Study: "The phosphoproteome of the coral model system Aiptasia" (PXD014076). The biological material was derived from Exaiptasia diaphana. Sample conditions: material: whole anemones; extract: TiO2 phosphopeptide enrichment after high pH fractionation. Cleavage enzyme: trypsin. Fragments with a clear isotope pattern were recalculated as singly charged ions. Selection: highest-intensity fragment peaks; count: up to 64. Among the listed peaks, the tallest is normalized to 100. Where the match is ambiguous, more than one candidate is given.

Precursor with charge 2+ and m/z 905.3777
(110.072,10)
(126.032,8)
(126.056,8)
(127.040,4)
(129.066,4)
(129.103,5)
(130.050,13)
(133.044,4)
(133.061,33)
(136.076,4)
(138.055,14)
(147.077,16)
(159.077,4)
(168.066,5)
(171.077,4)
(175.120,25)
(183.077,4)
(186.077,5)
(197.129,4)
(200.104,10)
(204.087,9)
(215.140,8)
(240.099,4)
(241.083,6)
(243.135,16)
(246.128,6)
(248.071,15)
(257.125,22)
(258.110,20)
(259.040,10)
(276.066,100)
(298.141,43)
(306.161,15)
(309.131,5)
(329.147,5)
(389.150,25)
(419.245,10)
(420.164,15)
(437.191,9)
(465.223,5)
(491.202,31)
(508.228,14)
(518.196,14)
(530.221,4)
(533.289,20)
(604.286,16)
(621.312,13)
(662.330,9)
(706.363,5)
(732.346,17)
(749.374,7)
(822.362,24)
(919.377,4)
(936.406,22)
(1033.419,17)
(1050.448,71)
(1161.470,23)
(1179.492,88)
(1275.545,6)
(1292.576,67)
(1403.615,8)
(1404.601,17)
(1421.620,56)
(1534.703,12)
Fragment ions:
133.044 Imm-C(cam)
175.120 y1
215.140 int IE-CO
243.135 int IE
248.071 a2
276.066 b2
306.161 y2
389.150 b3
419.245 y3
518.196 b4
533.289 y4
662.330 y5
822.362 y6
919.377 y7-NH3
936.406 y7
1033.419 y8-NH3
1050.448 y8
1179.492 y9
1275.545 y10-NH3
1292.576 y10
1403.615 y11-H2O
1404.601 y11-NH3
1421.620 y11
1534.703 y12
Suggested sequence: DC[+57.0215]IELENNC[+57.0215]ENLMR, probability 99%
Modifications: carbamidomethylation on C2 and carbamidomethylation on C9; Calculated monoisotopic mass: 1808.7492 Da; Precursor mass error: -4.6 ppm; Explained intensity: 59%; Backbone bonds with an ion: 12 of 13; Measured neutral mass: 1808.741 Da; Order not fixed by the main ion series: D1-C2